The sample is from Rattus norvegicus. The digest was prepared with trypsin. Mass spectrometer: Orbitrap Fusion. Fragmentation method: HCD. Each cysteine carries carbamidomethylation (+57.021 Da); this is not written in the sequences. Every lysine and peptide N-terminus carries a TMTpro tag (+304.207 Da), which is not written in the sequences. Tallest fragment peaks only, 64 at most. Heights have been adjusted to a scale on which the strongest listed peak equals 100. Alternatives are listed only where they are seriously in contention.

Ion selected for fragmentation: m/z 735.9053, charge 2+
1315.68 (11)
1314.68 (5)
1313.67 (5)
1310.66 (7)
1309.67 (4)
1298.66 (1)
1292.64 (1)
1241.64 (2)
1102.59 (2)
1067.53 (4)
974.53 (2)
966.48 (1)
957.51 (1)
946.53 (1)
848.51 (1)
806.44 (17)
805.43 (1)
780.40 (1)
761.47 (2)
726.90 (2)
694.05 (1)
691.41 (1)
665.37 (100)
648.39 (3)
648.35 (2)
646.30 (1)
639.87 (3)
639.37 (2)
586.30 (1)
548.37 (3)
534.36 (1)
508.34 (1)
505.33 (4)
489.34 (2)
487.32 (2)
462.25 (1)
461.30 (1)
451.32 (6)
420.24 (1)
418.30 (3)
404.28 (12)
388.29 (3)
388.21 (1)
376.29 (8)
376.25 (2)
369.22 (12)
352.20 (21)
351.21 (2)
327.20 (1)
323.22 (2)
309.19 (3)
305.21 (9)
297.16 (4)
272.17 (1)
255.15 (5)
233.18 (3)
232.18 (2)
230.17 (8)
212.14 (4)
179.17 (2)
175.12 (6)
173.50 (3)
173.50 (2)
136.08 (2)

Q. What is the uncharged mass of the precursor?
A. 1469.796 Da, calculated as (m/z − 1.00728) × 2.

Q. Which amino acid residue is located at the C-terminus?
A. R (arginine).

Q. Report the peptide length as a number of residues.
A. A total of 10 residues.

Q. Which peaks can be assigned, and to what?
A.
175.12: y1
255.15: y2-17
272.17: y2
297.16: int PAQ
305.21: cleaved tag
351.21: y3-18
352.20: y3-17
369.22: y3
376.29: a1
404.28: b1
487.32: b2-18
505.33: b2
648.35: y6-17
665.37: y6
691.41: b3
726.90: prec-18^2
780.40: y7
806.44: b4
946.53: a6
966.48: y8
974.53: b6
1067.53: y9
1102.59: b7

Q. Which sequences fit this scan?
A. VTWDPAQPPR
ID confidence: confident
Competing matches: n/a

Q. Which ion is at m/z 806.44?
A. The ion b4 gives the peak at m/z 806.44; it corresponds to the first 4 residues (VTWD), charge 1+.

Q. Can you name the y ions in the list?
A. y1, y2, y3, y6, y7, y8 and y9.